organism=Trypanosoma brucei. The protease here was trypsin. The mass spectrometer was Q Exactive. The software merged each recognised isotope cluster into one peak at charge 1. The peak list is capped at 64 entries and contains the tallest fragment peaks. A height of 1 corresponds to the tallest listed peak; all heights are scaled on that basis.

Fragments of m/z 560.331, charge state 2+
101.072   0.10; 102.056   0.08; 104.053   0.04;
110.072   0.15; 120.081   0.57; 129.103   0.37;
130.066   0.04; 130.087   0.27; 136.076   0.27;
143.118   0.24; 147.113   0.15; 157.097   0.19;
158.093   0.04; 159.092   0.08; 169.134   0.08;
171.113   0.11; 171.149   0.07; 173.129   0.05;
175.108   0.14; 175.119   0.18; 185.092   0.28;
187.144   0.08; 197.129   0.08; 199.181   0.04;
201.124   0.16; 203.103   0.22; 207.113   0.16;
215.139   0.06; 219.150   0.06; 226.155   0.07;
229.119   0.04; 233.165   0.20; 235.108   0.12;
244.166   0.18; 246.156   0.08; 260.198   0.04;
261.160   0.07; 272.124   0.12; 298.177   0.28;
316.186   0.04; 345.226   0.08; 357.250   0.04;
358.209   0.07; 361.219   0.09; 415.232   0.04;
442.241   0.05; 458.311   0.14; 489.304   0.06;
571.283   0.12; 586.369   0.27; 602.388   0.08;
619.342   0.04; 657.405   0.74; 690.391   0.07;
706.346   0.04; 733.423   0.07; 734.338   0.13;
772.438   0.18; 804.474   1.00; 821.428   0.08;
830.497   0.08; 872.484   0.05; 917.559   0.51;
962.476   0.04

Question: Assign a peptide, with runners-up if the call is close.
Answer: TTLFAQLVAR, 0.99

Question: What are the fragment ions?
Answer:
y7: 804.474
y6: 657.405
imm. F: 120.081
y8: 917.559
b3-H2O: 298.177
b2-H2O: 185.092
y5: 586.369
int VA-CO: 143.118
b2: 203.103
int LF-CO: 233.165
y1: 175.119
y4: 458.311
a2: 175.108
int VA: 171.113
imm. Q: 101.072
y3: 345.226
y2: 246.156
int TL-CO: 187.144
int TL-H2O: 197.129
int LF: 261.160
int TL: 215.139
b3: 316.186
y1-NH3: 158.093

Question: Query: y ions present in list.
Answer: y1, y2, y3, y4, y5, y6, y7 and y8.

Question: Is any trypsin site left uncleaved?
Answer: None present.

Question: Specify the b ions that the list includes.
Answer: b2 and b3.